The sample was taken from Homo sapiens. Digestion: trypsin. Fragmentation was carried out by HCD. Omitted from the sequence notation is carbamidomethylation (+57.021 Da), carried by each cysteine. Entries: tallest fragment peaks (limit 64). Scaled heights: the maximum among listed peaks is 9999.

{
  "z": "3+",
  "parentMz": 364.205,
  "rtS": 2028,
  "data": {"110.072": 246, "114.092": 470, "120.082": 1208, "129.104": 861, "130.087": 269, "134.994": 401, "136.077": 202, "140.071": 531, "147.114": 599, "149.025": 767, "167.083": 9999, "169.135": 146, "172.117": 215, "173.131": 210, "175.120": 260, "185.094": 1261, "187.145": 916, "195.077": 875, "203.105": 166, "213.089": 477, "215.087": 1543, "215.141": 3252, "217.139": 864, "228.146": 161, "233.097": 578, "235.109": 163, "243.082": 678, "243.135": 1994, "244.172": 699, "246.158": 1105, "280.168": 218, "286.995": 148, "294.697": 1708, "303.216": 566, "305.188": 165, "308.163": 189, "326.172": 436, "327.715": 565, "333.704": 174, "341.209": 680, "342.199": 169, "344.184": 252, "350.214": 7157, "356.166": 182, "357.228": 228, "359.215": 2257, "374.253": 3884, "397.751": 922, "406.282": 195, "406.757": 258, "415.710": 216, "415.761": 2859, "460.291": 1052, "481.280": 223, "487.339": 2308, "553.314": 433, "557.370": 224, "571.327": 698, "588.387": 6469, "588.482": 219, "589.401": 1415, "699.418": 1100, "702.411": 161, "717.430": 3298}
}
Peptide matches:
* EMIETLARK, probability 0.99
Cleavages seen: 8 of 8
Protein match: Oxidized low-density lipoprotein receptor 1 (OLR1, P78380)
Position in protein: 104-112
What each peak is: 147.114 = y1, 303.216 = y2, 374.253 = y3, 487.339 = y4, 244.172 = y4++, 588.387 = y5, 294.697 = y5++, 717.430 = y6, 359.215 = y6++, 415.761 = y7++, 481.280 = y8++, 129.104 = y1-H2O, 130.087 = y1-NH3, 357.228 = y3-NH3, 699.418 = y6-H2O, 350.214 = y6-H2O++, 406.757 = y7-H2O++, 243.082 = b2-H2O, 356.166 = b3-H2O, 233.097 = a2, 187.145 = int. TL-CO, 215.141 = int. TL, 228.146 = int. AR, 243.135 = int. IE, 326.172 = int. IET-H2O, 344.184 = int. IET